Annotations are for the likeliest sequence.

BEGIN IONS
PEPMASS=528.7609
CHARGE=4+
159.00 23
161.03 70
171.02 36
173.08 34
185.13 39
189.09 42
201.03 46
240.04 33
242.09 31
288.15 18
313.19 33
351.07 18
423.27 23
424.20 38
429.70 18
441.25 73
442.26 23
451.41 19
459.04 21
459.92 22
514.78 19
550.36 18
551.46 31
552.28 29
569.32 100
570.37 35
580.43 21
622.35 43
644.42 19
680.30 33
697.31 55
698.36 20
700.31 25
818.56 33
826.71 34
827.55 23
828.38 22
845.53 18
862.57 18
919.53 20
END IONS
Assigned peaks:
- y1 +R(+10.01), 185.13
- y2 +Q, 313.19
- y3 +Q, 441.25
- y4 +Q, 569.32
- y5 +Q, 697.31
- y13++, 826.71
- y14++ +A, 862.57
- b2 +TS, 189.09
- b9++, 459.92
- b11++ +LQ, 580.43
- y3-H2O, 423.27
- b3-H2O, 242.09
- a2, 161.03
- b12++ or b7, 644.42
- y3 isotope, 442.26
- y4 isotope, 570.37
- y5 isotope, 698.36
Candidate: TSAEAPSHHLQQQQQQQR(+10.01)
P(correct): 0.99
Alternative assignments: none in contention
Mods: a heavy SILAC label on R18
Chemical formula: C79[13C]6H136N28[15N]4O31
Monoisotopic mass: 2111.0132 Da
Share of listed intensity explained: 52%
Protein's organism: Homo sapiens
Order taken from the database: T1-S2, A3-E4, P6-H9, L10-Q11

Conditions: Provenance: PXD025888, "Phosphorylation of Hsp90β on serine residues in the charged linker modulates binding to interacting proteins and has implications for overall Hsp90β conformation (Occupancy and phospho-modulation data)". Taxonomy: Homo sapiens. Recorded on Orbitrap Fusion. Fragment masses are of low resolution, good to about 0.5 m/z.